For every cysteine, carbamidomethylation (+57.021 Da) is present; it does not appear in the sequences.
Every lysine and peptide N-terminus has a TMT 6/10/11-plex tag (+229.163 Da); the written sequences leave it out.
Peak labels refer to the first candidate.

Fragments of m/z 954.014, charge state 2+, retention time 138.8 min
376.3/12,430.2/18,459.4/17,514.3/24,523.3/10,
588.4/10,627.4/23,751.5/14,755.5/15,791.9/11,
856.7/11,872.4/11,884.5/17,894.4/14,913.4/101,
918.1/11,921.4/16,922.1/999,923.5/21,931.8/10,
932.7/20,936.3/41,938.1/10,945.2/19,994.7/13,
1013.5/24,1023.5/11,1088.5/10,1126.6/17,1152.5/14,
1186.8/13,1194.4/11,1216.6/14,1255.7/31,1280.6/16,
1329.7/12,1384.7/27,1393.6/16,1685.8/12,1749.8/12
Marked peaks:
| m/z | ion |
|---|---|
| 376.3 | y1 |
| 523.3 | y2 |
| 894.4 | y5 |
| 514.3 | b3 |
| 627.4 | b4 |
| 884.5 | b6 |
| 1013.5 | b7 |
| 1126.6 | b8 |
| 1255.7 | b9 |
| 1384.7 | b10 |
Match: NGLLQEELEEM(ox)K
Assignment confidence: strong
Modified residues: oxidation on M11 | Formula: C76[13C]8H141N17[15N]2O28S | Calculated mass: 1906.0123 Da | Matched intensity: 12% | Backbone bonds with an ion: 8 of 11 | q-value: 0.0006 | Species: Mus musculus | Neutral mass: 1906.013 Da | Order taken from the database: N1-L3, Q5-E6

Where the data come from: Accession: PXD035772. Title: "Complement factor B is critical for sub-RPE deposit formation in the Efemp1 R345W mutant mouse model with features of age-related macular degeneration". The biological source of the sample is Mus musculus. Protease: trypsin. Instrument: Orbitrap Fusion Lumos, CID. Fragment tolerance: 0.5 m/z.